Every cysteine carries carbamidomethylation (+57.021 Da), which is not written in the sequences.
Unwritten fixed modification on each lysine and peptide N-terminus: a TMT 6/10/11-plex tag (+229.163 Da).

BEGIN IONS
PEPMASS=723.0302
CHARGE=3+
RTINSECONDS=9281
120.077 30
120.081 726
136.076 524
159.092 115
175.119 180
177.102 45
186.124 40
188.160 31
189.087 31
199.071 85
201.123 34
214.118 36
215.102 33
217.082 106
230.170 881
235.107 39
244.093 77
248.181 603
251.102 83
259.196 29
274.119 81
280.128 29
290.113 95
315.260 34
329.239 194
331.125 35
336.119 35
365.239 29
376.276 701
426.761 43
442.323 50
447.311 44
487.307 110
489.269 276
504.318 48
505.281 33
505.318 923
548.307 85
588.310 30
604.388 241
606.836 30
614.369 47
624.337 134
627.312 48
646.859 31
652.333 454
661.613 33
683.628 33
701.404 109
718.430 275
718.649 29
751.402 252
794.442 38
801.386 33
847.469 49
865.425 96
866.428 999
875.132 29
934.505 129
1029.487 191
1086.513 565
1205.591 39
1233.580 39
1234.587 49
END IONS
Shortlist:
#1 VCYVDYGFSENVEK	0.99
Modifications: only the fixed ones | Elemental formula: C92[13C]8H149N19[15N]2O30S | Intensity explained: 79% | Backbone bonds with an ion: 13 of 13 | From protein: Tudor domain-containing protein 7 (TDRD7, Q8NHU6) | Protein positions: 544-557 | Protein's organism: Homo sapiens | Neutral mass: 2166.069 Da
Matched peaks:
866.428	b5
505.318	y2
230.170	whole tag
120.081	imm. F
376.276	y1
1086.513	b7
136.076	imm. Y
652.333	b3
489.269	b2
718.430	y4
751.402	b4
604.388	y3
329.239	b1
1029.487	b6
624.337	a3
934.505	y6
487.307	y2-H2O
701.404	y4-NH3
217.082	int(SE)
199.071	int(SE-H2O)
244.093	int(EN)
1234.587	b8 M+1
847.469	y5
186.124	int(NV-CO)
235.107	int(FS)
1233.580	b8
1205.591	a8
214.118	int(NV)
336.119	int(DYG)
331.125	int(SEN)
215.102	int(VD)
189.087	int(SE-CO)

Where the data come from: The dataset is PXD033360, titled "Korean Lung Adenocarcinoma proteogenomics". The material is from Homo sapiens. The sample: material: lung tissue; clinical group: never-smoker lung adenocarcinoma without EGFR or ALK alteration; extract: tryptic peptides, high-pH reversed-phase fraction, global proteome; fraction: 13. Enzyme used for proteolysis: trypsin. Precursors were fragmented using HCD; instrument: Q Exactive.